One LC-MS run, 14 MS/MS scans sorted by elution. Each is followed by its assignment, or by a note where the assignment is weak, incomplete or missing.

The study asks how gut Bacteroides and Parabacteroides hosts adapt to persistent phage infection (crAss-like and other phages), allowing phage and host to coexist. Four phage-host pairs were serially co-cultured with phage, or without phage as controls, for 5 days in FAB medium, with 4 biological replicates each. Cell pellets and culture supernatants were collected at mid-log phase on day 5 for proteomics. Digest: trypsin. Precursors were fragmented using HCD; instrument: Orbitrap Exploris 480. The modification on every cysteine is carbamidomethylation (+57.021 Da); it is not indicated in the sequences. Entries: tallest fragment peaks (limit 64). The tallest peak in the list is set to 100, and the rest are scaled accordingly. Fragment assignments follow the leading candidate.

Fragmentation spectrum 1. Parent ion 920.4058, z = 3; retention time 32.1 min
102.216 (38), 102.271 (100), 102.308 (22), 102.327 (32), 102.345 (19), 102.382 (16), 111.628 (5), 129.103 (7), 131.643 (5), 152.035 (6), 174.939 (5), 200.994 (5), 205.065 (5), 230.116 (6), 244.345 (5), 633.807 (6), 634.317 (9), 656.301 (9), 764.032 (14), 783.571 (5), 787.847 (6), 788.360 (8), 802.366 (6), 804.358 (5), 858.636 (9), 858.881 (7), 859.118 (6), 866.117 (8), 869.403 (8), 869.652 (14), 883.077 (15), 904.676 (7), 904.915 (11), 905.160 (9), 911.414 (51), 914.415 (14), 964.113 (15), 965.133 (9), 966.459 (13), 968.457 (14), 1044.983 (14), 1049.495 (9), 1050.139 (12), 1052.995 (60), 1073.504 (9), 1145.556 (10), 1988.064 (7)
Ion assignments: -
Possible peptides: unassigned

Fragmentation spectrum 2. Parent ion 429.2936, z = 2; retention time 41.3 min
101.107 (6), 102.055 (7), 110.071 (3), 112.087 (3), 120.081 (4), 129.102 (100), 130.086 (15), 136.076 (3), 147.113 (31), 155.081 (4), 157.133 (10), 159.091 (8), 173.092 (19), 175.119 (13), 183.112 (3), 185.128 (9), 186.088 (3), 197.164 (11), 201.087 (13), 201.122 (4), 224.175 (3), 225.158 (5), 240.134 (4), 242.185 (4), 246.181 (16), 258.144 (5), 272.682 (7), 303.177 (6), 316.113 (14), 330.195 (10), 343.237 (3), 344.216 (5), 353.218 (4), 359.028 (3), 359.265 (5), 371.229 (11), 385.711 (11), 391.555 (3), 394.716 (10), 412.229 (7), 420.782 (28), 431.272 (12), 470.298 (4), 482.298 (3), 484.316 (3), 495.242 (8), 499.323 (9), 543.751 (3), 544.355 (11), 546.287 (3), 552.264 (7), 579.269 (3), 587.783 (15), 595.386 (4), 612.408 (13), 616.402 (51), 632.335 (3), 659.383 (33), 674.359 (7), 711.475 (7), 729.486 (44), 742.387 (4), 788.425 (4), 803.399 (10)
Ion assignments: 101.107 -> a1+; 129.102 -> y1-H2O+; 130.086 -> y1-NH3+; 147.113 -> y1+; 224.175 -> b2-H2O+; 225.158 -> b2-NH3+; 240.134 -> internal ASV-H2O; 242.185 -> b2+; 246.181 -> y2+; 258.144 -> internal ASV; 359.265 -> y3+; 371.229 -> internal LASV; 420.782 -> precursor-NH3++; 482.298 -> b5-NH3+; 499.323 -> b5+; 595.386 -> b6-NH3+; 612.408 -> b6+; 616.402 -> y6+; 711.475 -> b7+; 729.486 -> y7+
Possible peptides: {"KLASVIVK": "moderate, 70%", "KLASVLVK": "very low, 5%"}

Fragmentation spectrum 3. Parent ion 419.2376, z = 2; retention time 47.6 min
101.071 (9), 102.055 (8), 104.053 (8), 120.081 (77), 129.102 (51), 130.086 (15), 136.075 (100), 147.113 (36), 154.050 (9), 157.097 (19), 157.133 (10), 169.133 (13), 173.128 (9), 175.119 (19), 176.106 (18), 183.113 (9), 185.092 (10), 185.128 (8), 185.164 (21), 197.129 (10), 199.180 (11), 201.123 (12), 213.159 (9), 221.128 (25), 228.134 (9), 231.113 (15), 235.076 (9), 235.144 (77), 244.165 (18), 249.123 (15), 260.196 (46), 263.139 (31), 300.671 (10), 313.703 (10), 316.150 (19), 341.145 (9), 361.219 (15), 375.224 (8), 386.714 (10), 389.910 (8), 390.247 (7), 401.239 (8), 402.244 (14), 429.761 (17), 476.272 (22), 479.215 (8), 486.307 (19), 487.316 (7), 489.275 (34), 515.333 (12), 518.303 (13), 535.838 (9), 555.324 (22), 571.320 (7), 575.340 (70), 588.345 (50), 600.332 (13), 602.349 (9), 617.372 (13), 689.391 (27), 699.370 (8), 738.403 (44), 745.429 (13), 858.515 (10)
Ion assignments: 129.102 -> y1-H2O+; 130.086 -> y1-NH3+; 136.075 -> immonium Y; 147.113 -> y1+; 235.144 -> a2+; 260.196 -> y2+; 263.139 -> b2+; 316.150 -> internal VTD; 375.224 -> y3+; 476.272 -> y4+; 479.215 -> internal YVTD; 575.340 -> y5+; 738.403 -> y6+
Possible peptides: {"VYVTDIK": "very high, 98%"}
Elemental formula: C39H64N8O12; Calculated monoisotopic mass: 836.4644 Da; Precursor mass error: -4.4 ppm; Intensity explained: 41%; Stretches of unproven order: none
Probable second peptide in the scan: SPVILQVSKGAR [z=3] - 175.119 -> y1+; 185.092 -> b2+; 518.303 -> y5+; 617.372 -> y6+; 745.429 -> y7+; 858.515 -> y8+

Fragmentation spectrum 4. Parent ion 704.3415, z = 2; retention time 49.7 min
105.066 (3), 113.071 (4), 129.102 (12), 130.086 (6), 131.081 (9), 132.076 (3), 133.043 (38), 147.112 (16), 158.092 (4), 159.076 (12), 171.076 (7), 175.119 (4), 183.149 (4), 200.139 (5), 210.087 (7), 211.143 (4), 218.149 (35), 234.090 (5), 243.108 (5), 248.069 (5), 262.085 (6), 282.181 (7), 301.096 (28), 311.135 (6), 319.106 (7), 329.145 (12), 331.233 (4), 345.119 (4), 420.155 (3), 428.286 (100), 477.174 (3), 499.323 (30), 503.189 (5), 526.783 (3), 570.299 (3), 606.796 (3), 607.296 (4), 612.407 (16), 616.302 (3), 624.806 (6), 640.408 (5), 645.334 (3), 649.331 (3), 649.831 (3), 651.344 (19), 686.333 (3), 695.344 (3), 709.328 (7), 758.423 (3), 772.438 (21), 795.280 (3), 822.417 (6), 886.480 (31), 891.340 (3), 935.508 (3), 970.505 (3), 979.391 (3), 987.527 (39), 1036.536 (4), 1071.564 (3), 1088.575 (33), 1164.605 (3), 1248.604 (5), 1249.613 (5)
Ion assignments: -
Possible peptides: no reliable match

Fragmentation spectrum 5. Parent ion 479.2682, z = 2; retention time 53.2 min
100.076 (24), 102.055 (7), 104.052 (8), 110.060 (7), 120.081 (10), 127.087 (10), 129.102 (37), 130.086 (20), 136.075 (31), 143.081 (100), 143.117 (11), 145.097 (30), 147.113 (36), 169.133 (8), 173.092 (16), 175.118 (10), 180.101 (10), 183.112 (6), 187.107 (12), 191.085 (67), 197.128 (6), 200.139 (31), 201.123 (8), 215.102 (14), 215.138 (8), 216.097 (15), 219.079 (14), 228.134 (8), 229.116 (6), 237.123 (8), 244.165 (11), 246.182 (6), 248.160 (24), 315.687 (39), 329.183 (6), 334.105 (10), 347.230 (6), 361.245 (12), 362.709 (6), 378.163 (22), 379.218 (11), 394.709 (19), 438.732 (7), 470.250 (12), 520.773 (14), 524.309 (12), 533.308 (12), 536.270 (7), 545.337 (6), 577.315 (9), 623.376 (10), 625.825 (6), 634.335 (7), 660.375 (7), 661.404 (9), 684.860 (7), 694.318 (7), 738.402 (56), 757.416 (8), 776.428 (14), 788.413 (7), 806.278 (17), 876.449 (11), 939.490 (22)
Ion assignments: 129.102 -> y1-H2O+; 130.086 -> y1-NH3+; 147.113 -> y1+; 187.107 -> a2+; 215.102 -> b2+; 244.165 -> y2+
Possible peptides: {"VDVDATIPK": "low, 40%"}
Probable second peptide in the scan: SMDVYITK [z=2] - 219.079 -> b2+; 248.160 -> y2+; 334.105 -> b3+; 361.245 -> y3+; 524.309 -> y4+; 623.376 -> y5+; 738.402 -> y6+

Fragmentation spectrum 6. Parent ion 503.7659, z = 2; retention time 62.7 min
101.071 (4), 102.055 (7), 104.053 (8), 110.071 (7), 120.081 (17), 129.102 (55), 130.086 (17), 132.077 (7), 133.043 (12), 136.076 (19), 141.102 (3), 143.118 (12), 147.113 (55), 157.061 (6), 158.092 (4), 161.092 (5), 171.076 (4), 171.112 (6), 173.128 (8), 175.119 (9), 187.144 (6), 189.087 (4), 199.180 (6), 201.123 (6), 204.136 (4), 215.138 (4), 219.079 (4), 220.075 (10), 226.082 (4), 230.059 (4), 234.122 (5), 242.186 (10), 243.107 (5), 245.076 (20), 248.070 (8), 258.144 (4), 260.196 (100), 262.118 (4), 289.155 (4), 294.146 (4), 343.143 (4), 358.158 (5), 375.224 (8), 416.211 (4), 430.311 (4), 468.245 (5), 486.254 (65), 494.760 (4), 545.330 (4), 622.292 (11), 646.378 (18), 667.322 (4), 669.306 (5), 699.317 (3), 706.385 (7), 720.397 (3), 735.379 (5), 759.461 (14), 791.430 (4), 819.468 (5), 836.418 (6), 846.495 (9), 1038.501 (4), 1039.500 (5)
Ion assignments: -
Possible peptides: unidentified

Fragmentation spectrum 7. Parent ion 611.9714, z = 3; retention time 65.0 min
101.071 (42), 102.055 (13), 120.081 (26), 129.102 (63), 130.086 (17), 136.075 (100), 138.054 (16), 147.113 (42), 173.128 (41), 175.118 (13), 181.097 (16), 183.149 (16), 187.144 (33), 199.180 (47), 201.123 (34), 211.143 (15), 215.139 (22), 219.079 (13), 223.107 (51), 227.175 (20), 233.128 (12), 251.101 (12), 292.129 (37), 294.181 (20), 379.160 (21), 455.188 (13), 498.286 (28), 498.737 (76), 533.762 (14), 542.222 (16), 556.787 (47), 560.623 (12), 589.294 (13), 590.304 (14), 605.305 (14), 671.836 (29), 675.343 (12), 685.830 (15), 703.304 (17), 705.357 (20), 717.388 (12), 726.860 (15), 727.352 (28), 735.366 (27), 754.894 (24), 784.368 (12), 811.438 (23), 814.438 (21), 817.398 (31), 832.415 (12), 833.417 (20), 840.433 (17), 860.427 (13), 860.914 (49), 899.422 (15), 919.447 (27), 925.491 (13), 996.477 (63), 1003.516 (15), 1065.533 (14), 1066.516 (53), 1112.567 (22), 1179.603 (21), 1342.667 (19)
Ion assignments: -
Possible peptides: unknown

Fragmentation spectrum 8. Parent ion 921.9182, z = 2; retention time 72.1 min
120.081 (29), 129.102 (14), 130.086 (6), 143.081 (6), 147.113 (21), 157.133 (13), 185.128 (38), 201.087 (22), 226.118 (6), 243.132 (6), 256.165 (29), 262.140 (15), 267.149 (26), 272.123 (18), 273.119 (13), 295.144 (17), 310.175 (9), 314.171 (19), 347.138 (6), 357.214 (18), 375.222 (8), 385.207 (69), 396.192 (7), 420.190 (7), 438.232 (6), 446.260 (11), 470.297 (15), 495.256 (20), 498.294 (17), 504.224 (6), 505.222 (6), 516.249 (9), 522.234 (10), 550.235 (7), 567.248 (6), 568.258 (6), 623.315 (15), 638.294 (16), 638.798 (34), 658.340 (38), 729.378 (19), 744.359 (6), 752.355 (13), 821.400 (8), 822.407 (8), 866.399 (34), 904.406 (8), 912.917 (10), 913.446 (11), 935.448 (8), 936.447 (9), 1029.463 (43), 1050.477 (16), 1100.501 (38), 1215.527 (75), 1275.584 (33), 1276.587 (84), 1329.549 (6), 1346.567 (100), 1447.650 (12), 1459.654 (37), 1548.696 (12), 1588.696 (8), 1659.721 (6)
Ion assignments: -
Possible peptides: no peptide assigned
Several fragments fit a peptide of similar m/z: LAAEIMDAYNEQGGAYK [z=2] - 147.113 -> y1+; 185.128 -> b2+; 256.165 -> b3+; 310.175 -> y2+; 385.207 -> b4+; 438.232 -> y4+; 495.256 -> y5+; 498.294 -> b5+; 623.315 -> y6+; 744.359 -> b7+; 752.355 -> y7+; 866.399 -> y8+; 1029.463 -> y9+; 1100.501 -> y10+; 1215.527 -> y11+; 1346.567 -> y12+; 1459.654 -> y13+; 1588.696 -> y14+; 1659.721 -> y15+

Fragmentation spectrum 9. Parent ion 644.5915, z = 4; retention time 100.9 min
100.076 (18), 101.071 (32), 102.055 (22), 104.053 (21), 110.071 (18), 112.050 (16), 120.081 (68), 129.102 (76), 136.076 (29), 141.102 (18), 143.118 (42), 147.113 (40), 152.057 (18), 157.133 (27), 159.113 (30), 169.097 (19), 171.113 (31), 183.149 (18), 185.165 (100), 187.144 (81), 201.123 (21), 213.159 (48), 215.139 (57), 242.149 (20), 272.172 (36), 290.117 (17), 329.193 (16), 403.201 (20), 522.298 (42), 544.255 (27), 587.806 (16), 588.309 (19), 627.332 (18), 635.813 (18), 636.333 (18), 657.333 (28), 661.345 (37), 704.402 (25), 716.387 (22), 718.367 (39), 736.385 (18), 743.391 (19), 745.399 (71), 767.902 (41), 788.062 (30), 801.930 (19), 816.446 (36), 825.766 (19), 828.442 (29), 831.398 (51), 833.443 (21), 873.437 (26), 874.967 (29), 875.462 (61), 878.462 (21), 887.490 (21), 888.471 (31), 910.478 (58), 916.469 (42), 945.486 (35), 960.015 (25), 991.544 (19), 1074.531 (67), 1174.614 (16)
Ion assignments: -
Possible peptides: no reliable match

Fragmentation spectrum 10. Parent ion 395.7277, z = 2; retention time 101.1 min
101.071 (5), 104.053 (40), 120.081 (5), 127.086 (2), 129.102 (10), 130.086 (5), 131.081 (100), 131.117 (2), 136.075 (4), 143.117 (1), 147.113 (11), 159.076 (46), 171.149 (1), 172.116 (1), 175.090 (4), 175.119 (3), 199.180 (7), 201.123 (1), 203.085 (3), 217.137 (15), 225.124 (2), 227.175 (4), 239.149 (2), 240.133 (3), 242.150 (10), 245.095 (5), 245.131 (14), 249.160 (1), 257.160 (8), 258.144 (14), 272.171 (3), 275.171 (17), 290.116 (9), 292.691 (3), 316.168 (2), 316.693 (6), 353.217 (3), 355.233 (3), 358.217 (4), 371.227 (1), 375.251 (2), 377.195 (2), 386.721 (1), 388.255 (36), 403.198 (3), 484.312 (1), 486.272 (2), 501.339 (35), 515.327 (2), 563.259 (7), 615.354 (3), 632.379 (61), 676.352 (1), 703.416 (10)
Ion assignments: -
Possible peptides: unidentified

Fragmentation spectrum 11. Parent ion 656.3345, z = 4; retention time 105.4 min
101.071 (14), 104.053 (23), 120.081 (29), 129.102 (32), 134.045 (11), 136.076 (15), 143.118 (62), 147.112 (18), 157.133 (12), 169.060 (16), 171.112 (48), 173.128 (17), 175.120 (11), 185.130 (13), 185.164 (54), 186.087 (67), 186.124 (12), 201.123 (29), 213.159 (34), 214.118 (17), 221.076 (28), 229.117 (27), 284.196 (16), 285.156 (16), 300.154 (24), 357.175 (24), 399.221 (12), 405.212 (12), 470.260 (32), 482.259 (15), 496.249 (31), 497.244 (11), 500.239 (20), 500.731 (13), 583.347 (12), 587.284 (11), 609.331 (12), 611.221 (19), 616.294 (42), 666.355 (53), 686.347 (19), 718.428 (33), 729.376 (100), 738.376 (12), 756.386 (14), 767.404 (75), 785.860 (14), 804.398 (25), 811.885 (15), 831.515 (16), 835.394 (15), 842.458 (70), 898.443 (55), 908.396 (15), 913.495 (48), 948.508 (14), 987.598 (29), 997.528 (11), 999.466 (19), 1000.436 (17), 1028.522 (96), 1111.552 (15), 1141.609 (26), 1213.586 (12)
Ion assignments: -
Possible peptides: not identified
Several fragments fit a peptide of similar m/z: GQVTELGAVNVMTGIYTGR [z=3] - 175.120 -> y1+; 186.087 -> b2+; 285.156 -> b3+; 496.249 -> y4+; 609.331 -> y5+; 666.355 -> y6+; 756.386 -> b8+; 767.404 -> y7+; 898.443 -> y8+; 1111.552 -> y10+

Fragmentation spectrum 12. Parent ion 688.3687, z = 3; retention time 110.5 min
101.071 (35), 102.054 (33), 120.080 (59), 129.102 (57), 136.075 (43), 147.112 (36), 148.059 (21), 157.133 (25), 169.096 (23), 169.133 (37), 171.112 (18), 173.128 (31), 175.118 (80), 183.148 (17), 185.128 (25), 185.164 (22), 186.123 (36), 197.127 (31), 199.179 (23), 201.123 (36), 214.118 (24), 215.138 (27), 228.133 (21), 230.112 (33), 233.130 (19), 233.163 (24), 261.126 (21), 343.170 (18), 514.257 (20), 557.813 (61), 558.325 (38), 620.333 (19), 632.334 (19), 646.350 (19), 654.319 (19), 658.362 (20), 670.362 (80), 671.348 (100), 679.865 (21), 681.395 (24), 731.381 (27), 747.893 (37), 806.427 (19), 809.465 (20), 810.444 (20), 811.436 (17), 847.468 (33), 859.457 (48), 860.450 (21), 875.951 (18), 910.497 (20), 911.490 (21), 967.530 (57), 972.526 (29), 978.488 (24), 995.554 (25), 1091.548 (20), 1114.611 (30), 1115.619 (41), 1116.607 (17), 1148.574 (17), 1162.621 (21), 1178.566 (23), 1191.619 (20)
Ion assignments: -
Possible peptides: unassigned

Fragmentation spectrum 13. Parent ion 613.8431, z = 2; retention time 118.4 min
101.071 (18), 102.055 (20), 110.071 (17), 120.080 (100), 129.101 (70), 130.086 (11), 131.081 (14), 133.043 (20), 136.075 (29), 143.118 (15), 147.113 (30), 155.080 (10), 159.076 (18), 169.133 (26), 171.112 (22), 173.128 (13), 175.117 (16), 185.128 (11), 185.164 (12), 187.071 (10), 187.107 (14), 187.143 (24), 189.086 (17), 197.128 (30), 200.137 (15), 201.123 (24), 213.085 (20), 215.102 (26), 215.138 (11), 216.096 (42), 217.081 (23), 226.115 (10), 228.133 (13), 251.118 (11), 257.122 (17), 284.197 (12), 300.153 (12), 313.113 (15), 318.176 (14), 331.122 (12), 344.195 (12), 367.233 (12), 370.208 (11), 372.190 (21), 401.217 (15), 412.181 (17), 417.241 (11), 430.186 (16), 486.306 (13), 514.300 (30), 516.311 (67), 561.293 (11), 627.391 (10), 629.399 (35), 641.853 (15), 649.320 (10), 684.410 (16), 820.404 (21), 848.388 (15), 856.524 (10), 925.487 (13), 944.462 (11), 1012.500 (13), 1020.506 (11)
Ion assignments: 120.080 -> immonium F; 129.101 -> y1-H2O+; 130.086 -> y1-NH3+; 136.075 -> immonium Y; 147.113 -> y1+; 189.086 -> a2+; 217.081 -> b2+; 313.113 -> b3-H2O+; 331.122 -> b3+; 401.217 -> b7-NH3++; 412.181 -> b4-H2O+; 430.186 -> b4+; 684.410 -> y5+
Possible peptides: {"TDNVLFKYVK": "moderate, 70%"}

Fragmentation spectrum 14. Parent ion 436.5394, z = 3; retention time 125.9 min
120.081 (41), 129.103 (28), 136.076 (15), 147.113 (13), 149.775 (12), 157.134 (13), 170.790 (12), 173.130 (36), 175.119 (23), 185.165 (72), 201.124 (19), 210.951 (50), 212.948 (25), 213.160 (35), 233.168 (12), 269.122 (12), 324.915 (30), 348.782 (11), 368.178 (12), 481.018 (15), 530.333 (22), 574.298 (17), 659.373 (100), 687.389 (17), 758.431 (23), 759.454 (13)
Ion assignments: -
Possible peptides: unidentified